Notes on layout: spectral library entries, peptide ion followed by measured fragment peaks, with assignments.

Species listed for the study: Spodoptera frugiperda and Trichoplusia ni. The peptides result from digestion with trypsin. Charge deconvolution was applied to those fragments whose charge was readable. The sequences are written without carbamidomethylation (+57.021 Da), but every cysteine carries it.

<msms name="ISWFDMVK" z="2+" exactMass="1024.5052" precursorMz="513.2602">
<mz_array>912.430 825.403 639.323 492.250 338.271 201.122 175.602 173.129 159.092 157.720 153.830 147.113 126.745 120.081</mz_array>
<intensity_array>100 95 47 15 12 39 12 23 41 10 10 11 9 10</intensity_array>
<ion>"y7" "y6" "y5" "y4" "" "b2" "" "a2" "immonium W" "" "" "y1" "" "immonium F"</ion>
</msms>
Posterior probability: 99%

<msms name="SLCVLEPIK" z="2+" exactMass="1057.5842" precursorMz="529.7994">
<mz_array>973.514 972.516 927.498 899.503 887.508 873.450 858.477 843.568 841.456 829.495 828.424 819.440 802.410 788.431 784.387 782.491 774.417 774.410 760.362 747.454 731.371 716.417 712.378 698.449 689.327 676.415 663.312 661.330 659.375 631.357 599.378 599.273 594.315 590.258 587.352 579.367 564.243 502.233 493.205 486.292 475.195 474.237 468.282 465.207 460.223 424.147 420.735 401.218 396.148 373.191 369.219 366.688 366.192 361.156 357.250 356.146 339.241 338.713 310.214 303.139 299.139 295.633 270.145 267.110 260.197 260.106 239.176 235.120 232.112 229.119 227.103 218.151 215.140 211.181 211.144 201.124 199.181 197.129 183.149 175.119 173.129 171.114 169.134 169.098 147.113 143.118 141.102 140.144 136.076 133.043 131.118 130.086 129.103 120.081</mz_array>
<intensity_array>3 2 7 3 1 5 100 1 1 5 6 16 29 1 1 1 2 4 3 5 4 2 1 31 37 14 1 38 1 1 31 1 3 3 4 3 4 5 22 9 2 1 10 8 1 3 2 1 1 4 5 3 4 9 45 9 1 2 2 1 5 1 5 3 2 9 15 1 14 3 1 3 1 27 4 24 4 8 4 1 68 5 6 1 8 8 1 6 11 18 1 2 3 1</intensity_array>
<ion>"" "" "" "" "" "" "y7" "" "y7-NH3" "" "" "" "" "" "" "" "" "" "" "" "" "" "" "y6" "" "" "" "" "" "" "y5" "" "" "" "" "" "" "internal CVLE" "" "y4" "" "" "y4-H2O" "" "b4" "" "y7-H2O++" "" "" "internal LCV" "" "" "" "b3" "y3" "" "y3-H2O" "" "" "" "" "" "" "" "y2" "internal CV" "" "" "internal CV-CO" "" "internal EP" "" "" "" "internal PI" "b2" "" "" "internal PI-CO" "" "a2" "" "" "" "y1" "" "" "" "" "immonium C(cam)" "" "y1-NH3" "y1-H2O" ""</ion>
</msms>
Posterior probability: 99%